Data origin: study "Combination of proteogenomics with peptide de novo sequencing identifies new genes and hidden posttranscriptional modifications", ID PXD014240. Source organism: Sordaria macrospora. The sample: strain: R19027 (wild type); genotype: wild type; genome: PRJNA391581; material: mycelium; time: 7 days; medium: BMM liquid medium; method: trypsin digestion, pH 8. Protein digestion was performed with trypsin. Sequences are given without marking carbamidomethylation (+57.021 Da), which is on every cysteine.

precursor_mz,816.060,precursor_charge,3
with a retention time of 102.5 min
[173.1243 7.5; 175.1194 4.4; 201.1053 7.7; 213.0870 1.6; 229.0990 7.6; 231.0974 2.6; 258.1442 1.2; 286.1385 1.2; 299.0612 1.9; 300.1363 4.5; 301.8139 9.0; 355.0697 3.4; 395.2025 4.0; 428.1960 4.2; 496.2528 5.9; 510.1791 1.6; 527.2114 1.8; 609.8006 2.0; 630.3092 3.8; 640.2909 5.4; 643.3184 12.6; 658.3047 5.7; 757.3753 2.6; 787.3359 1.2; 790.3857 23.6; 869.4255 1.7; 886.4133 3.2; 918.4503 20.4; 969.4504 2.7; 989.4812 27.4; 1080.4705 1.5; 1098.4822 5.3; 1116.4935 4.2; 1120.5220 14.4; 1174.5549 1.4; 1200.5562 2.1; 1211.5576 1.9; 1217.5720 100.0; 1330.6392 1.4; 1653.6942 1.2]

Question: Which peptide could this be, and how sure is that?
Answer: SLGDN[Deamidated]GIVETEIPMAQFFTGYR
Posterior probability: 0.95

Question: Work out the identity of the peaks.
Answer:
m/z 1217.57: y(10)
m/z 989.48: y(8)
m/z 790.39: y(6)
m/z 918.45: y(7)
m/z 1120.52: y(9)
m/z 643.32: y(5)
m/z 201.11: internal-PM-CO
m/z 229.10: internal-PM
m/z 496.25: y(4)
m/z 658.30: b(7)
m/z 640.29: b(7)-H2O
m/z 1098.48: b(11)-H2O
m/z 300.14: internal-PMA
m/z 175.12: y(1)
m/z 1116.49: b(11)
m/z 428.20: internal-PMAQ
m/z 395.20: y(3)
m/z 630.31: a(7)
m/z 886.41: b(9)
m/z 969.45: b(10)-H2O
m/z 231.10: internal-ET
m/z 757.38: b(8)
m/z 1200.56: y(10)-NH3
m/z 527.21: b(6)-H2O
m/z 213.09: internal-ET-H2O
m/z 286.14: internal-LGD
m/z 258.14: b(3)

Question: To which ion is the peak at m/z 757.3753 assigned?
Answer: The peak at m/z 757.3753 is b(8): the first 8 residues (SLGDNGIV), charge 1+.

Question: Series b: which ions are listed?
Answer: b3, b7, b8, b9 and b11.

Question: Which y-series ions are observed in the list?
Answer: y1, y3, y4, y5, y6, y7, y8, y9 and y10.

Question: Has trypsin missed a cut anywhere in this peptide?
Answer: It has none.